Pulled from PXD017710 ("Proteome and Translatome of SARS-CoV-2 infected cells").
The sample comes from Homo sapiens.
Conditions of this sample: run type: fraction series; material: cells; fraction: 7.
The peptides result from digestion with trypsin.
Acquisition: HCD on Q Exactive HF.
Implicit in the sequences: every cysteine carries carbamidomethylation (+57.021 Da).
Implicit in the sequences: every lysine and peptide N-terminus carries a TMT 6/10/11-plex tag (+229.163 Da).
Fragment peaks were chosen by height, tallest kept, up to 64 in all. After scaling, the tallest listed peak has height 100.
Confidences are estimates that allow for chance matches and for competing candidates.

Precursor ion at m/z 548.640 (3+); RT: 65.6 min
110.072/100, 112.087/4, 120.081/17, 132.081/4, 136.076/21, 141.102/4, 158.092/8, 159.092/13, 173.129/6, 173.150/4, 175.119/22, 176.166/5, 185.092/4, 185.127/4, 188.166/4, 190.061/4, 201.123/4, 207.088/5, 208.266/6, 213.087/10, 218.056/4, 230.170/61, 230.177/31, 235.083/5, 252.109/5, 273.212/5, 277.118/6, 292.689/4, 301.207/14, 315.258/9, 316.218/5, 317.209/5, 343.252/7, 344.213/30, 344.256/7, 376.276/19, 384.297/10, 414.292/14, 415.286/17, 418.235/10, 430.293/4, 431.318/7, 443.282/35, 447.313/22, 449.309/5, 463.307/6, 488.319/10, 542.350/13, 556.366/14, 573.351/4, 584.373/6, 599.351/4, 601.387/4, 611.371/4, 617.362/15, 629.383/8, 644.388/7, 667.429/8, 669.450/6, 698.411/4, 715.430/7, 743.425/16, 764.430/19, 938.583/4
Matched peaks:
mz,ion
175.119,y1
488.319,y4
617.362,y5
764.430,y6
301.207,b1
414.292,b2
542.350,b3
629.383,b4
743.425,b5
158.092,y1-17
599.351,y5-18
611.371,b4-18
273.212,a1
601.387,a4
715.430,a5
110.072,imm. H
112.087,imm. R-17
120.081,imm. F
230.170,intact tag
Proposed peptides:
1. ALQSNHFELSLR - 99%
Modifications: only the fixed ones | Formula: C70[13C]4H119N20[15N]O21 | Calculated monoisotopic mass: 1642.8994 Da | Protein: Agrin (AGRN, O00468) | Order not shown by the fragments: L9-L11